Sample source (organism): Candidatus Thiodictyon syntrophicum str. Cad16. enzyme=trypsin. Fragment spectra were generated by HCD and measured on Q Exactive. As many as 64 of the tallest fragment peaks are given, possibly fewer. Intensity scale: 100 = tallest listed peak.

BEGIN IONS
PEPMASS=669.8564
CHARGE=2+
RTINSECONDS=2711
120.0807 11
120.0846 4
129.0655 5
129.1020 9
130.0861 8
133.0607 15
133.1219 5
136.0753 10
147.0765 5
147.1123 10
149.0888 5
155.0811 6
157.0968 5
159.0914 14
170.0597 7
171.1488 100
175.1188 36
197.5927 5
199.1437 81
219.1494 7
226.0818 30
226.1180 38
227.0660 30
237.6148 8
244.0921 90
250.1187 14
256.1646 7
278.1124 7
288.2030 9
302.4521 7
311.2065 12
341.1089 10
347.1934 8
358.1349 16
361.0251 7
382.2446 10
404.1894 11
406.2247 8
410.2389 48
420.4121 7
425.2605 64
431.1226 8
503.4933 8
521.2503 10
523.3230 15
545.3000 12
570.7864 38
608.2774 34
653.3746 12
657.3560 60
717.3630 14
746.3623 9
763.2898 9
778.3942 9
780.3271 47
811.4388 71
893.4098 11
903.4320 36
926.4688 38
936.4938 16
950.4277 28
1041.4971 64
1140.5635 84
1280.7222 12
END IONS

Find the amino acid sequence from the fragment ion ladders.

The precursor has m/z 669.8564 and charge 2+, which gives a neutral mass of 1337.698 Da.

y series, C-terminal end first, starting from the mass of water plus a proton (19.018):
y1 175.1188: +156.1010 = R
y2 288.2030: +113.0842 = L/I
y3 425.2605: +137.0575 = H
y5 653.3746: +228.1141 = a gap that may be D + L/I, or E + V (this step gives no order)
y7 811.4388: +158.0642 = a gap that may be A + S, or G + T (this step gives no order)
y8 926.4688: +115.0300 = D
y9 1041.4971: +115.0283 = D
y10 1140.5635: +99.0664 = V
End of the y ladder to MH+: 198.14 = perhaps V + V

What the steps support is [198.14]VDD[158.0642][228.1141]HLR; they leave the rest open. Mass does not tell L from I, so L stands for either.

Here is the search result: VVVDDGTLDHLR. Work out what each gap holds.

VV accounts for the 198.14 gap (calc. 198.137).
GT accounts for the 158.0642 gap (calc. 158.069).
LD accounts for the 228.1141 gap (calc. 228.111).
Whole peptide: calculated 1337.694 Da, measured 1337.698.

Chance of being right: 0.99
Peak labels:
171.1488,a_2
175.1188,y_1
199.1437,b_2
288.2030,y_2
406.2247,y_7²⁺
425.2605,y_3
521.2503,y_9²⁺
570.7864,y_10²⁺
653.3746,y_5
811.4388,y_7
926.4688,y_8
1041.4971,y_9
1140.5635,y_10